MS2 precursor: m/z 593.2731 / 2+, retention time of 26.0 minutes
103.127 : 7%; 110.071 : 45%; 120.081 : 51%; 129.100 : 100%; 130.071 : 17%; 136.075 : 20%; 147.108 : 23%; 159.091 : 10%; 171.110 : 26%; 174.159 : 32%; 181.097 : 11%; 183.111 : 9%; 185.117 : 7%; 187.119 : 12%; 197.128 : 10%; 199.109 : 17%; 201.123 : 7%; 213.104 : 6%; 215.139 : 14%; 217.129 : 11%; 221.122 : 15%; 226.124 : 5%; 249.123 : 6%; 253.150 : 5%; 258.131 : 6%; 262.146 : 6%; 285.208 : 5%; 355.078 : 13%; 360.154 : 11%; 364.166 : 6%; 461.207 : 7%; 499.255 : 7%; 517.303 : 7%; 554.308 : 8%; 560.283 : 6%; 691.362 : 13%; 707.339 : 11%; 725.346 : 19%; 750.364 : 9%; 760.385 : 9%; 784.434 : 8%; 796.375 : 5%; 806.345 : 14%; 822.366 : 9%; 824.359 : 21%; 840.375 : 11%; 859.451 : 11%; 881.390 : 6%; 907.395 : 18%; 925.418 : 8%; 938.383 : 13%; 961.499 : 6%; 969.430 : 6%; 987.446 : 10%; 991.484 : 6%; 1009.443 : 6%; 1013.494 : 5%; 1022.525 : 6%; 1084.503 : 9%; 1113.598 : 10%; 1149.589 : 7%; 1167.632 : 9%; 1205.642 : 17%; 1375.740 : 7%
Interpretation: TPFDPEHTIE [99%]
Monoisotopic mass: 1184.5350 Da
Cleavages seen: 7 of 9
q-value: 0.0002
Neutral mass: 1184.532 Da
Specificity: one end was not made by the enzyme
Annotated peaks:
103.127 : 7% unknown; 110.071 : 45% immonium H; 120.081 : 51% immonium F; 129.100 : 100% unknown; 130.071 : 17% unknown; 136.075 : 20% unknown; 147.108 : 23% unknown; 159.091 : 10% unknown; 171.110 : 26% unknown; 174.159 : 32% unknown; 181.097 : 11% b2-18; 183.111 : 9% unknown; 185.117 : 7% unknown; 187.119 : 12% unknown; 197.128 : 10% unknown; 199.109 : 17% b2; 201.123 : 7% unknown; 213.104 : 6% unknown; 215.139 : 14% unknown; 217.129 : 11% unknown; 221.122 : 15% unknown; 226.124 : 5% unknown; 249.123 : 6% unknown; 253.150 : 5% unknown; 258.131 : 6% unknown; 262.146 : 6% unknown; 285.208 : 5% unknown; 355.078 : 13% unknown; 360.154 : 11% unknown; 364.166 : 6% PEH internal; 461.207 : 7% b4; 499.255 : 7% y4; 517.303 : 7% unknown; 554.308 : 8% unknown; 560.283 : 6% unknown; 691.362 : 13% unknown; 707.339 : 11% y6-18; 725.346 : 19% y6; 750.364 : 9% unknown; 760.385 : 9% unknown; 784.434 : 8% unknown; 796.375 : 5% unknown; 806.345 : 14% b7-18; 822.366 : 9% y7-18; 824.359 : 21% b7; 840.375 : 11% y7; 859.451 : 11% unknown; 881.390 : 6% unknown; 907.395 : 18% b8-18; 925.418 : 8% b8; 938.383 : 13% unknown; 961.499 : 6% unknown; 969.430 : 6% y8-18; 987.446 : 10% y8; 991.484 : 6% unknown; 1009.443 : 6% unknown; 1013.494 : 5% unknown; 1022.525 : 6% unknown; 1084.503 : 9% y9; 1113.598 : 10% unknown; 1149.589 : 7% unknown; 1167.632 : 9% unknown; 1205.642 : 17% unknown; 1375.740 : 7% unknown

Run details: Digestion was done with trypsin.